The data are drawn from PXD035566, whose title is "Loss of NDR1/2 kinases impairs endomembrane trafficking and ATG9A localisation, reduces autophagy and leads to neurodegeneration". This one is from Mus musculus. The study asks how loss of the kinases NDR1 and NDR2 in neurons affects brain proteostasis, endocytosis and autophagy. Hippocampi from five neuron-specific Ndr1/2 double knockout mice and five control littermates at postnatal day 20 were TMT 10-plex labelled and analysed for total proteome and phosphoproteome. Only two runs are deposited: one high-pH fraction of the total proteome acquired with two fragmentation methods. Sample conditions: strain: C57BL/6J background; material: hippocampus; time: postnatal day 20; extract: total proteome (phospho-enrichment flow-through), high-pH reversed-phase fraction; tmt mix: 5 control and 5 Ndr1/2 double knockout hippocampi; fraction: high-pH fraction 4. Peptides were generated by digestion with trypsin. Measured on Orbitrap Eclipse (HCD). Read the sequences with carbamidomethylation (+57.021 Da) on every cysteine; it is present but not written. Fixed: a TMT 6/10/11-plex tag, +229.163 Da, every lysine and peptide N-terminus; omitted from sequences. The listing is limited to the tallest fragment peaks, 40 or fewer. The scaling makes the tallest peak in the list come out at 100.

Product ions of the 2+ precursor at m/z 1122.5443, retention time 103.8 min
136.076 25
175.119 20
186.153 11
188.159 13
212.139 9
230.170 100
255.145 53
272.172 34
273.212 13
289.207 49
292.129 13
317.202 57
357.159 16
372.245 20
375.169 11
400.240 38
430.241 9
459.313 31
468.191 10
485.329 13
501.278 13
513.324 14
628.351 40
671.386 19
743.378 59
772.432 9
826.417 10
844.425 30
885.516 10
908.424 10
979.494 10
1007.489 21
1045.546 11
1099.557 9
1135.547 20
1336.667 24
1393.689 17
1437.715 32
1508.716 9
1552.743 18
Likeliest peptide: SM[+15.9949]IDDTYQCLTAVAGTPR
Match probability: 99%
Close rivals: nothing close
Modified residues: oxidation on M2
Calculated mass: 2243.0765 Da
Bonds covered: 12 of 17
Taxon: Mus musculus
Neutral mass: 2243.074 Da
Interpreted peaks: {"175.119": "y1", "272.172": "y2", "430.241": "y4", "501.278": "y5", "671.386": "y7", "772.432": "y8", "885.516": "y9", "1045.546": "y10", "1336.667": "y12", "1437.715": "y13", "1552.743": "y14", "317.202": "b1", "908.424": "b6", "255.145": "y2-NH3", "400.240": "b2-CH4SO", "513.324": "b3-CH4SO", "628.351": "b4-CH4SO", "743.378": "b5-CH4SO", "844.425": "b6-CH4SO", "1007.489": "b7-CH4SO", "1135.547": "b8-CH4SO", "289.207": "a1", "292.129": "int YQ", "357.159": "int CLT-H2O", "375.169": "int CLT", "136.076": "imm. Y", "230.170": "intact tag"}